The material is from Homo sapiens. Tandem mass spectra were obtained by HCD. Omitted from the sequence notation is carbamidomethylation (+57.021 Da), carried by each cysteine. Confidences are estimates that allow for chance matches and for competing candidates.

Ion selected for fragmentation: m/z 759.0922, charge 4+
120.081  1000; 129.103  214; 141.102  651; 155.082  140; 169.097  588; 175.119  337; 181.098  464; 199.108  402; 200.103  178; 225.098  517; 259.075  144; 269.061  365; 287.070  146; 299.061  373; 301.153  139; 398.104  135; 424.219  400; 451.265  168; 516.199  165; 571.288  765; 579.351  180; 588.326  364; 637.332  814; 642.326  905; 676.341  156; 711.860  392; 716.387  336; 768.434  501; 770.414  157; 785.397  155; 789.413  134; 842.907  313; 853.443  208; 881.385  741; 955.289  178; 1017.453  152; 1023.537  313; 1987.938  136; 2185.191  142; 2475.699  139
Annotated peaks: y1 at 175.119, y3 at 451.265, y4 at 588.326, y5 at 716.387, y6 at 853.443, y8 at 1023.537, y11 2+ at 676.341, y12 2+ at 711.860, y13 2+ at 785.397, y14 2+ at 842.907, y4-NH3 at 571.288, F immonium at 120.081
Interpretation: [Carbamyl]-PPGTFACTECGQDFAQEAGLHQHYIR (90%)
Mods: carbamylation on the N-terminus; Calculated monoisotopic mass: 3032.3294 Da; Mass error: +3.4 ppm; Intensity explained: 33%; Neutral mass: 3032.340 Da